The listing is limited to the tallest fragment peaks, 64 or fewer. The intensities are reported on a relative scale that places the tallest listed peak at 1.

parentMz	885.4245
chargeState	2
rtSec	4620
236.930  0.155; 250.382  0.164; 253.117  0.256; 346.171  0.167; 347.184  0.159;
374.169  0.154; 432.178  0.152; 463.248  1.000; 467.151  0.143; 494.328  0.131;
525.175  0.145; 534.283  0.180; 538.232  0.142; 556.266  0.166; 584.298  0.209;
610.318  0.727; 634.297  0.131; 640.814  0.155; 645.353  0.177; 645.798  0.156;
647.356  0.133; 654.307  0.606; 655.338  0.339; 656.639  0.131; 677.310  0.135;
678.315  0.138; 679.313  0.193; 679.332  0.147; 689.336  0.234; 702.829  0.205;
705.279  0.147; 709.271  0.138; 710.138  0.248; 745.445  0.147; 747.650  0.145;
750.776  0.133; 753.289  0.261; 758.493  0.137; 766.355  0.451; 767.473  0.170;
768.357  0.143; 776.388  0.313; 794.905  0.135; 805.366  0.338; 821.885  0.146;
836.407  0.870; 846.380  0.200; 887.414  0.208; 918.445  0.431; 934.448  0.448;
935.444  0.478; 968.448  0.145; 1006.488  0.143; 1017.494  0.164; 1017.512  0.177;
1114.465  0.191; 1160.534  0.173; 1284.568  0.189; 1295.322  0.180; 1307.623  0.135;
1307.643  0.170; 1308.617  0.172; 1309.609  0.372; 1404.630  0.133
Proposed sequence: YILSDSSPAPEFPLAY
Probability: 0.85
Modifications: none; Bond coverage: 7 of 15; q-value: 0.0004; Termini: one end was not made by the enzyme
What each peak is: 253.117 y2 | 463.248 y4 | 610.318 y5 | 836.407 y7 | 679.332 b6 | 766.355 b7 | 934.448 b9 | 1160.534 b11 | 1307.623 b12 | 1404.630 b13 | 374.169 int PEF | 655.338 int PEFPLA | 935.444 b9 13C | 1308.617 b12 13C

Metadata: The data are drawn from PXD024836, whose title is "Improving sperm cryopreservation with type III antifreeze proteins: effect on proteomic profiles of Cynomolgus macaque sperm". The sample: organism: Macaca fascicularis; material: sperm. The protein sample was treated with trypsin for digestion. Analysis was carried out on timsTOF Pro.